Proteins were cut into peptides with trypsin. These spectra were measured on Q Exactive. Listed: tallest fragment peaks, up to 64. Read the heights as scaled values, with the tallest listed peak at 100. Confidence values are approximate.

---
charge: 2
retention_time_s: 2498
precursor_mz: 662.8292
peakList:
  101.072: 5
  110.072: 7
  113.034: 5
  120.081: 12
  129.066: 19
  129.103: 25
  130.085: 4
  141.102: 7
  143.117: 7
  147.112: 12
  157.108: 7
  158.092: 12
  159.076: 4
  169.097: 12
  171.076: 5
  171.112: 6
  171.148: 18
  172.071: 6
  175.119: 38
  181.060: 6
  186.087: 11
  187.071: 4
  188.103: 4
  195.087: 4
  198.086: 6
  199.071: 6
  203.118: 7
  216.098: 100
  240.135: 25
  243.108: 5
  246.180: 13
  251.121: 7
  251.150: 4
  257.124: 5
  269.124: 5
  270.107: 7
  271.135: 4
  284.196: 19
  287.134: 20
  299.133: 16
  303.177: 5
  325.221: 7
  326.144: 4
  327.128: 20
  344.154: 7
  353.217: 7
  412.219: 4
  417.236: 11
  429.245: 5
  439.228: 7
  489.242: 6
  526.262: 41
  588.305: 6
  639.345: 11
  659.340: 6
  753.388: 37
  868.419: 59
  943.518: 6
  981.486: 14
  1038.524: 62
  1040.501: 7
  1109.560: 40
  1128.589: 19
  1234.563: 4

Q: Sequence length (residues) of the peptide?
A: 12 residues.

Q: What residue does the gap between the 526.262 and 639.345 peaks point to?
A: The peaks are 113.083 apart, matching leucine or isoleucine (L/I) with residue mass 113.084.

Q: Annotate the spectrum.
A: b2 = 216.098, y9 = 1038.524, y7 = 868.419, y4 = 526.262, y10 = 1109.560, y1 = 175.119, y6 = 753.388, b4-NH3 = 327.128, b3 = 287.134, int. AG = 129.066, y8 = 981.486, y1-NH3 = 158.092, int. NA = 186.087, y5 = 639.345, int. GL-CO = 143.117, y1-H2O = 157.108, y3 = 439.228, b3-NH3 = 270.107, b4 = 344.154, b2-NH3 = 199.071, b2-H2O = 198.086, int. GL = 171.112, int. NAG = 243.108, int. AG-CO = 101.072, b3-H2O = 269.124, a2 = 188.103, b4-H2O = 326.144

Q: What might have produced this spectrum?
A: TNAGLDNISTYR
Estimated confidence: 0.99

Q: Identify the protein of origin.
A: 20S proteasome, A and B subunits (Pden_0826, A1B094), residues 32 to 43.

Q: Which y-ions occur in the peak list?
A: y1, y3, y4, y5, y6, y7, y8, y9 and y10.

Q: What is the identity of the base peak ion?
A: The signal at m/z 216.098 corresponds to b2, namely the first 2 residues (TN), charge 1+.